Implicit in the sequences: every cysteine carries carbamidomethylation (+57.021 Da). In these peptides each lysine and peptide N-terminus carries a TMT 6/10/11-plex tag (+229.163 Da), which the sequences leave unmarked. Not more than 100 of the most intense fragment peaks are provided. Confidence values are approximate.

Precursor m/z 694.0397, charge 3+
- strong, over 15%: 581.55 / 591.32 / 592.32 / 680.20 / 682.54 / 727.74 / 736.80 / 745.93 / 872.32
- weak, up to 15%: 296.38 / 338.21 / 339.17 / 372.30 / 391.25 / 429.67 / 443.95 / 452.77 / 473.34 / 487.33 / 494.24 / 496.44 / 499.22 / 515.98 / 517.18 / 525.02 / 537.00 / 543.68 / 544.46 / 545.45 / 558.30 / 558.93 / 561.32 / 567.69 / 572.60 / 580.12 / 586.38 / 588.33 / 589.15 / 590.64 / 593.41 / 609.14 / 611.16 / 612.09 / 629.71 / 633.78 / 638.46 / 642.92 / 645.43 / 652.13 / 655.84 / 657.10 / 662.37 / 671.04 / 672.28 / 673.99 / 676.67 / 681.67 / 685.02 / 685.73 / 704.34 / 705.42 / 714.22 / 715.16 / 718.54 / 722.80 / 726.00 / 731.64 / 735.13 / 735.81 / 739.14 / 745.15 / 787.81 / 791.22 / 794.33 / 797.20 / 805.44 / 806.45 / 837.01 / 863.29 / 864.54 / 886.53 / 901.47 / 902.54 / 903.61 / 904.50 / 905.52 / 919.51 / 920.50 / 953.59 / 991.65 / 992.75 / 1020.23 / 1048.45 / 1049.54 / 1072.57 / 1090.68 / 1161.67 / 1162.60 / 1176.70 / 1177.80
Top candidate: EGGAW[+3.9949]GISGINTIPGVYR, fairly high
Modified residues: oxidation to kynurenine on W5 | Precursor error: +1.0 ppm | Intensity explained: 42% | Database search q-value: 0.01 | Protein: dihydropyrimidine dehydrogenase (NADP(+)) (PAPYR_2780, A0ABQ8UP25) | Residues: 744-761 | Protein's organism: Paratrimastix pyriformis | Precursor neutral mass: 2079.097 Da | Order not fixed by the main ion series: E1-G3, A4-W5, G6-I7, G15-V16, Y17-R18
Fragment ions:
338.21  y2
494.24  y4
591.32  y5
704.34  y6
805.44  y7
919.51  y8
673.99  y13(2+)
473.34  b3
904.50  b7
991.65  b8
1048.45  b9
1161.67  b10
581.55  b10(2+)
638.46  b11(2+)
872.32  b16(2+)
901.47  y8-H2O
572.60  b10-H2O(2+)
680.20  b12-H2O(2+)
592.32  y5 iso1
705.42  y6 iso1
905.52  b7 iso1
920.50  y8 iso1
992.75  b8 iso1
1049.54  b9 iso1
1162.60  b10 iso1

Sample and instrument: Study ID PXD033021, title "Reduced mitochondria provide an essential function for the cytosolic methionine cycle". Organism: Paratrimastix pyriformis. Recorded for this sample: material: cells; tmt channels: differential centrifugation subcellular fractions (LOPIT). Digestion protease: trypsin. Instrument: Orbitrap Fusion, CID. MS2 resolution: low (0.5 m/z tolerance).